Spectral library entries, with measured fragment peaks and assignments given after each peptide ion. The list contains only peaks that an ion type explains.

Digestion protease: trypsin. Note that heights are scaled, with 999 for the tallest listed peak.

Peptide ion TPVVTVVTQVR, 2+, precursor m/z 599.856
280.161 27 b3-H2O
296.194 87 PVV internal
298.171 309 b3
369.245 39 a4
379.232 34 b4-H2O
397.240 238 b4
399.256 46 VVTV internal
402.244 43 y3
480.277 109 b5-H2O
486.263 25 y4-NH3
498.287 90 b5
503.289 178 y4
579.341 86 b6-H2O
597.361 26 b6
602.358 443 y5
696.423 56 b7
701.428 278 y6
802.473 880 y7
901.542 481 y8
1097.655 382 y10
1198.706 999 precursor
Probability correct: 99%

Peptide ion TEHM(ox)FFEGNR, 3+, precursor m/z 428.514
267.107 58 EH internal
346.177 623 y3
368.152 232 b3
457.208 299 y4-H2O
458.193 57 y4-NH3
475.220 999 y4
495.229 114 y8-CH4SO 2+
497.173 74 b4-H2O
515.185 387 b4
527.227 51 y8 2+
598.257 78 b5-CH4SO
622.288 252 y5
634.257 132 a5
644.243 69 b5-H2O
662.255 471 b5
769.353 81 y6
852.393 142 y7-CH4SO
Probability correct: 99%

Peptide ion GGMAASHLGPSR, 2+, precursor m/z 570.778
246.088 169 b3
317.122 300 b4
342.180 216 y3-NH3
416.219 999 y4
448.238 690 y9 2+
513.755 394 y10 2+
529.303 347 y5
561.774 225 precursor-H2O 2+
666.363 249 y6
725.328 244 b8
753.402 418 y7
Probability correct: 99%

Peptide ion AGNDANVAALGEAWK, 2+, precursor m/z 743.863
358.131 376 b4
526.182 296 b6-NH3
590.291 392 y5
625.253 379 b7-NH3
642.276 269 b7
703.374 227 y6
734.858 90 precursor-H2O 2+
774.415 310 y7
784.364 71 b9
845.445 841 y8
944.521 169 y9
1058.572 72 y10
1059.575 81 y10 isotope
1358.656 112 y13
1415.682 143 y14
1486.717 999 precursor
Probability correct: 99%